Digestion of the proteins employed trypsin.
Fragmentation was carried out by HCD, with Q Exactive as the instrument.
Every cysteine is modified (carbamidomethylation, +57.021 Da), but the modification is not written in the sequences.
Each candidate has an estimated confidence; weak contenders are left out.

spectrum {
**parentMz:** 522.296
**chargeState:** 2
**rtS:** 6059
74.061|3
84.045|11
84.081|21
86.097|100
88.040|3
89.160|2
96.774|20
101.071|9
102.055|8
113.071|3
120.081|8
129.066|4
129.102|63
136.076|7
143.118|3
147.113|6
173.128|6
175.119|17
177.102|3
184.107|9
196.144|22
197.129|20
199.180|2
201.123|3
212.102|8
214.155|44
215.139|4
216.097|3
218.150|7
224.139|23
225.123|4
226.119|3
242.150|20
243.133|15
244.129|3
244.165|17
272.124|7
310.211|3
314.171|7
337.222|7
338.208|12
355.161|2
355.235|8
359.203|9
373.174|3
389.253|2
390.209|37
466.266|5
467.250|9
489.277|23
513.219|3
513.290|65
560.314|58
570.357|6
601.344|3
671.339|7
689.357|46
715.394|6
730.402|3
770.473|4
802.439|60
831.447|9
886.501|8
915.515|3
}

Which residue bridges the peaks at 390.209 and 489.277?
A gap of 99.068 fits valine (V), residue mass 99.068.

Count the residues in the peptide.
A total of 9 residues.

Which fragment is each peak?
- 175.12: y1 +R
- 390.21: y3 +SQ
- 489.28: y4 +V
- 560.31: y5 +A
- 689.36: y6 +E
- 802.44: y7 +L
- 242.15: b2 +QL
- 355.24: b3 +L
- 224.14: b2-H2O
- 225.12: b2-NH3
- 337.22: b3-H2O
- 338.21: b3-NH3
- 466.27: b4-H2O
- 467.25: b4-NH3
- 101.07: a1
- 214.16: a2
- 513.29: precursor-H2O++
- 215.14: internal-LE-CO
- 216.10: internal-SQ
- 243.13: internal-LE
- 314.17: internal-LEA
- 84.05: immonium E-H2O
- 86.10: immonium L/I
- 102.06: immonium E

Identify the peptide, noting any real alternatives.
#1 QLLEAVSQR: secure

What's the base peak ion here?
What appears at m/z 86.097 is immonium L/I, namely the immonium ion of leucine or isoleucine.

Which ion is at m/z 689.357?
The annotation at m/z 689.357 is y6, which stands for the last 6 residues (EAVSQR), charge 1+.